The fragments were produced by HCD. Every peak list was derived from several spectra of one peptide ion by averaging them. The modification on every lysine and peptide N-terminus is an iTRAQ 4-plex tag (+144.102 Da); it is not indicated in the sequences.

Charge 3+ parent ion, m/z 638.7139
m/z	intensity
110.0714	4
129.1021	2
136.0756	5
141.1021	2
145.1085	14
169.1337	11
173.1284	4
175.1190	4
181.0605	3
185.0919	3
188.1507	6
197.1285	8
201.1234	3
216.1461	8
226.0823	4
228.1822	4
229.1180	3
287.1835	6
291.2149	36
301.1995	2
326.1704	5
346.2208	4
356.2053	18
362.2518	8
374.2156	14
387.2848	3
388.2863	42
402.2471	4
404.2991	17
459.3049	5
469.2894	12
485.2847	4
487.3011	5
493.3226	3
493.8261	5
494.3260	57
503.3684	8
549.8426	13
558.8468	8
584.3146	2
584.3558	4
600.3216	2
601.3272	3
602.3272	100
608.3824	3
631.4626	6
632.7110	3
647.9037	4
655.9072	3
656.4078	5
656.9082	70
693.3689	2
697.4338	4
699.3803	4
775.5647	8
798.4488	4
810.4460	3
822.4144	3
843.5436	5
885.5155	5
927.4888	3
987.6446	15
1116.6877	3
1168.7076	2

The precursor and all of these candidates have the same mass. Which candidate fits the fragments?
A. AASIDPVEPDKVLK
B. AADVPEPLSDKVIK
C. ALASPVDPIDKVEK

Choice A (AASIDPVEPDKVLK). b and y ion matches: 19 for A, 7 for B and 7 for C.

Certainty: very strong
Peak annotations: y1 291.2149, y2 404.2991, y3 503.3684, y4 775.5647, y4 2+ 388.2863, y6 987.6446, y6 2+ 494.3260, y7 1116.6877, y7 2+ 558.8468, y8 2+ 608.3824, y9 2+ 656.9082, b1 216.1461, b2 287.1835, b3 374.2156, b4 487.3011, b5 602.3272, b6 699.3803, b7 798.4488, b8 927.4888, y7-H2O 2+ 549.8426, y9-H2O 2+ 647.9037, b3-H2O 356.2053, b4-H2O 469.2894, b5-H2O 584.3146, a1 188.1507, a3 346.2208, a4 459.3049, prec-H2O 3+ 632.7110, internal PV-CO 169.1337, internal SI-CO 173.1284, internal PV 197.1285, internal SI 201.1234, internal ID 229.1180, internal IDP 326.1704, internal PDK 485.2847, internal PDKV 584.3558, internal PDKVL 697.4338, internal PVEPDK 810.4460, whole tag 145.1085